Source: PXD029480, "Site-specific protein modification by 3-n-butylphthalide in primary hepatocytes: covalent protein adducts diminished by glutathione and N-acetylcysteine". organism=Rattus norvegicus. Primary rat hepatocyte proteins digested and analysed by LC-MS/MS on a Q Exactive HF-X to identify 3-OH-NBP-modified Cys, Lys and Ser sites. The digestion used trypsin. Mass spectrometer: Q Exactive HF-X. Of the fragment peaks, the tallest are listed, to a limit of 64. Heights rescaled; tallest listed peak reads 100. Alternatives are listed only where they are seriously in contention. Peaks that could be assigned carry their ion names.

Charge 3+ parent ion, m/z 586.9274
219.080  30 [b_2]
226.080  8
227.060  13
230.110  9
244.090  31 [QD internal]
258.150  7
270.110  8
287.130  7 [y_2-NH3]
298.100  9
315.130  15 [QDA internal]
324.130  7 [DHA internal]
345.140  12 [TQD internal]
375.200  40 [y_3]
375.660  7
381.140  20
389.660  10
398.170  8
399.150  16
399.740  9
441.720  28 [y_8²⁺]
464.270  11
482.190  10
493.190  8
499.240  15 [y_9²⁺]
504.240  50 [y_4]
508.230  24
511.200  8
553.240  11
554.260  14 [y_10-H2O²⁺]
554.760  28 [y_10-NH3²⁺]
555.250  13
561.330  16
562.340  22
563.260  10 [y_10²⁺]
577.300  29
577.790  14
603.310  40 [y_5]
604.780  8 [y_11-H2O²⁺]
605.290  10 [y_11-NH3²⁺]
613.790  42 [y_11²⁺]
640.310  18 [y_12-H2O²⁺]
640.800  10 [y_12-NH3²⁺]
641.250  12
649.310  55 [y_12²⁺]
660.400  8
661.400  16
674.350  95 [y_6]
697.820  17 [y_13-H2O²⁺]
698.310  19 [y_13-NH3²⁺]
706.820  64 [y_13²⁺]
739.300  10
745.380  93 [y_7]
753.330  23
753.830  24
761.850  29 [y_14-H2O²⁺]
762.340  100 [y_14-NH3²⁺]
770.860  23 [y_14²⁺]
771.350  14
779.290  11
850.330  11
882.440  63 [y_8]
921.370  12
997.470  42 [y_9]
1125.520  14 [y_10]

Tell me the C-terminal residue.
Arginine, R.

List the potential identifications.
1. SMQDATQDHAAVEAER (very strong, 99%)

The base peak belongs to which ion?
The peak at m/z 762.340 is the ion y_14-NH3²⁺, which here means the last 14 residues (QDATQDHAAVEAER), charge 2+ after loss of ammonia.